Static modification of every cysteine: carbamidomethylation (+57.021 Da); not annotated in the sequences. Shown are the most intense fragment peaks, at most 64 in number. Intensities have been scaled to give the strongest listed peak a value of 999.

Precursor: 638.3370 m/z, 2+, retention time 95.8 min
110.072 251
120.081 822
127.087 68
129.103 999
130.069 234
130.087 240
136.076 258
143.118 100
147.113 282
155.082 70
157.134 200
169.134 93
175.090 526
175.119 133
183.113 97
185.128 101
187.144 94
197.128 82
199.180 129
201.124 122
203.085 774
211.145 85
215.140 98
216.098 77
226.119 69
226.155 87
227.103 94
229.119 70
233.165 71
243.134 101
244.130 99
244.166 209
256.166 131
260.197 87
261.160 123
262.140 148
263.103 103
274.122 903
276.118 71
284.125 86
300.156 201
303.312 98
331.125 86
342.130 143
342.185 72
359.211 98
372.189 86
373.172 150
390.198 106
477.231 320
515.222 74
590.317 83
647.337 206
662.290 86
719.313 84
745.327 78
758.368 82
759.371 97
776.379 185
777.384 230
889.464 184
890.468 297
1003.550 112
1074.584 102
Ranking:
1. MAALLEGLSQDK	0.99
Formula: C54H94N14O19S
Calculated mass: 1274.6540 Da
Precursor error: +4.2 ppm
Explained intensity: 50%
Backbone bonds with an ion: 10 of 11
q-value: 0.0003
Order taken from the database: M1-A2
Fragment ions:
110.072 251 none
120.081 822 none
127.087 68 none
129.103 999 y1-H2O
130.069 234 none
130.087 240 y1-NH3
136.076 258 none
143.118 100 none
147.113 282 y1
155.082 70 none
157.134 200 none
169.134 93 none
175.090 526 a2
175.119 133 none
183.113 97 none
185.128 101 none
187.144 94 none
197.128 82 none
199.180 129 none
201.124 122 none
203.085 774 b2
211.145 85 none
215.140 98 none
216.098 77 none
226.119 69 none
226.155 87 none
227.103 94 none
229.119 70 none
233.165 71 none
243.134 101 none
244.130 99 y2-H2O
244.166 209 none
256.166 131 internal-AAL
260.197 87 none
261.160 123 none
262.140 148 y2
263.103 103 none
274.122 903 b3
276.118 71 none
284.125 86 none
300.156 201 internal-LEG
303.312 98 none
331.125 86 internal-SQD
342.130 143 none
342.185 72 none
359.211 98 none
372.189 86 y3-H2O
373.172 150 y3-NH3
390.198 106 y3
477.231 320 y4
515.222 74 none
590.317 83 y5
647.337 206 y6
662.290 86 none
719.313 84 none
745.327 78 none
758.368 82 y7-H2O
759.371 97 none
776.379 185 y7
777.384 230 none
889.464 184 y8
890.468 297 none
1003.550 112 none
1074.584 102 none

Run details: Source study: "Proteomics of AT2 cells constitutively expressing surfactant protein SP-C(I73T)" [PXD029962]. Sample from Mus musculus. Sample conditions: strain: C57BL/6J; material: isolated lung alveolar type 2 cells; genotype: Sftpc I73T knock-in (I73T/CreERT). The digestion used trypsin. How were the spectra acquired? On Q Exactive HF, using HCD.